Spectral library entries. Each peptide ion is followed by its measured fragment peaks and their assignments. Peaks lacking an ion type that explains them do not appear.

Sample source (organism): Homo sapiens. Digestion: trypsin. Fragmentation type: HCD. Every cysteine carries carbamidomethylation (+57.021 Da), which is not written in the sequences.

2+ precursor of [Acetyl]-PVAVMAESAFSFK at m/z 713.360
(310.177) 100 <b3>
(239.139) 90 <b2>
(1017.475) 68 <y9>
(886.429) 56 <y8>
(409.244) 50 <b4>
(1187.563) 41 <y11>
(129.103) 40 <y1-H2O>
(140.071) 40 <b1>
(120.081) 31 <immonium F>
(1116.548) 29 <y10>
(815.393) 27 <y7>
(147.113) 24 <y1>
(381.212) 23 <y3>
(686.354) 14 <y6>
(211.145) 12 <a2>
(528.284) 12 <y4>
(540.288) 11 <b5>
(294.180) 11 <y2>
(599.322) 10 <y5>
(611.321) 10 <b6>
(130.087) 8 <y1-NH3>
(235.108) 7 <int. FS>
ID confidence: 99%